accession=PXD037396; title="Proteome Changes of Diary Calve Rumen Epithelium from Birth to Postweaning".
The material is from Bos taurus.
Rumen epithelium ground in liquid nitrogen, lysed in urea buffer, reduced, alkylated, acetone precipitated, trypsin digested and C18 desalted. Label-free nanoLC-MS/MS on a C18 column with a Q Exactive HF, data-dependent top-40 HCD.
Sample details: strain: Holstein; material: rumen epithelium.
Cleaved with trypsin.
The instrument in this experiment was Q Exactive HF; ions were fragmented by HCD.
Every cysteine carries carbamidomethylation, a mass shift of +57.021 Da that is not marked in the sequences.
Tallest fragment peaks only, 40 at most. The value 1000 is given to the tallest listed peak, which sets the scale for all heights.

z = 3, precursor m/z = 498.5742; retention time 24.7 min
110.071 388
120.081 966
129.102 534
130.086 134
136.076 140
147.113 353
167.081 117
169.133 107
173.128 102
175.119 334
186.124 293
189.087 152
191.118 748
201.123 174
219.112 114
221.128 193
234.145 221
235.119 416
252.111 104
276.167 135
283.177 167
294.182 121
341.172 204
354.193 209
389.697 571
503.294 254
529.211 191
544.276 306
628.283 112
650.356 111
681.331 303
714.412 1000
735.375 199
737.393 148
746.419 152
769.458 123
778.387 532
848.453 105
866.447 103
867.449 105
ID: HNYGVGESFTVQR
ID confidence: 0.65
Close rivals: HNYGGVESFTVQR [0.25]
Neutral mass: 1492.701 Da
What each peak is (best match):
H immonium	110.071
F immonium	120.081
Y immonium	136.076
y1	175.119
b2	252.111
y4	503.294
b6	628.283
y5	650.356
y6	737.393